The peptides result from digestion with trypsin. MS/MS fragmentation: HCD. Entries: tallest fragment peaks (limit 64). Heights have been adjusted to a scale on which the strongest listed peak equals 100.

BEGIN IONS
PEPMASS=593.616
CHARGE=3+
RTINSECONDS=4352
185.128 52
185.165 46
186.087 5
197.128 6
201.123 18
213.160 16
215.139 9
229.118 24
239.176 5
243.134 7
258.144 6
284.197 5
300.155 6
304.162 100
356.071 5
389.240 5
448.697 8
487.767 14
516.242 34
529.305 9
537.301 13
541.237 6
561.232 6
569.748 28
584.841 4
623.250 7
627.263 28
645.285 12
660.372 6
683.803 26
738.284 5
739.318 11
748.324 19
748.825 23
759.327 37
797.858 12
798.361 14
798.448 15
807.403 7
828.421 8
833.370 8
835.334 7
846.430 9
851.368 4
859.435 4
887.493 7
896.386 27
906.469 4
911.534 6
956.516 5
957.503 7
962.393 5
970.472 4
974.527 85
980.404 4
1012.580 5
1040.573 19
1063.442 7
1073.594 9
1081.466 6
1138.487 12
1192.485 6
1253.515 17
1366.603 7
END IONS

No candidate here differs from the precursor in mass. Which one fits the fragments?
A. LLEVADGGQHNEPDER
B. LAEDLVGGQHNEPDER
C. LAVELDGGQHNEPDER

Answer: C (LAVELDGGQHNEPDER). Looking at matched b and y ions, we get 13 for A, 13 for B and 19 for C.

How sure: high, 99%
Explained peaks: {"185.128": "b2", "186.087": "GQ internal", "201.123": "VE-CO internal", "215.139": "EL-CO internal", "229.118": "VE internal", "243.134": "EL internal", "284.197": "b3", "300.155": "AVE internal", "304.162": "y2", "448.697": "y7^2", "516.242": "y4", "541.237": "y9^2", "561.232": "y10-NH3^2", "569.748": "y10^2", "627.263": "y11^2", "645.285": "y5", "683.803": "y12^2", "739.318": "y13-H2O^2", "748.324": "y13^2", "748.825": "y13^2 M+1", "759.327": "y6", "797.858": "y14^2", "798.361": "y14^2 M+1", "833.370": "y15^2", "896.386": "y7", "1081.466": "y9", "1138.487": "y10", "1253.515": "y11", "1366.603": "y12"}